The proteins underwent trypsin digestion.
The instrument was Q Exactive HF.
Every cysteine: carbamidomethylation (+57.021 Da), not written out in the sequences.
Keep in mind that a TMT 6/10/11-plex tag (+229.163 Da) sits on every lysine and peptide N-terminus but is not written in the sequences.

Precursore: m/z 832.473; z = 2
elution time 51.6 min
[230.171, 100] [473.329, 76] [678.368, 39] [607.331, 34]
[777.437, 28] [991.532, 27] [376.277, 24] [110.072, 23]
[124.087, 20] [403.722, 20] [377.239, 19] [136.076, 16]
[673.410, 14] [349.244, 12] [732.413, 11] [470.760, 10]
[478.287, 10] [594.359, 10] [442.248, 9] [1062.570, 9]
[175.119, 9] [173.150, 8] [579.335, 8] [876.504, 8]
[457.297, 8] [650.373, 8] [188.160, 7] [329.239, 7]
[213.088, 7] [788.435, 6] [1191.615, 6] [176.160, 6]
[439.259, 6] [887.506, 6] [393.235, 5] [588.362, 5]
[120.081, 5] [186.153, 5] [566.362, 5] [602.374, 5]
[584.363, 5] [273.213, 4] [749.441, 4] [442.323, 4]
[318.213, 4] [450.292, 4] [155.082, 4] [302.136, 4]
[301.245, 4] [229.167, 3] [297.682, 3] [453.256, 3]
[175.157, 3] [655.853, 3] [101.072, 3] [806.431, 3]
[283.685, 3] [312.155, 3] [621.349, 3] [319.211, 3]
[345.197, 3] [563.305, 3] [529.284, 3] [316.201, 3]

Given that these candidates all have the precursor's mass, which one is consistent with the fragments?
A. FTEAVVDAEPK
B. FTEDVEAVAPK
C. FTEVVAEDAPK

Pick A, FTEAVVDAEPK.

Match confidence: 0.99
Ions assigned: imm F at 120.081, tag ion at 230.171, TEA internal at 302.136, a1+ at 349.244, y1+ at 376.277, b1+ at 377.239, a2+ at 450.292, y2+ at 473.329, b2+ at 478.287, a3+ at 579.335, y3-H2O+ at 584.363, y3+ at 602.374, b3+ at 607.331, a4+ at 650.373, y4+ at 673.410, b4+ at 678.368, a5+ at 749.441, b5+ at 777.437, y5+ at 788.435, b6+ at 876.504, y6+ at 887.506, b7+ at 991.532, b8+ at 1062.570, b9+ at 1191.615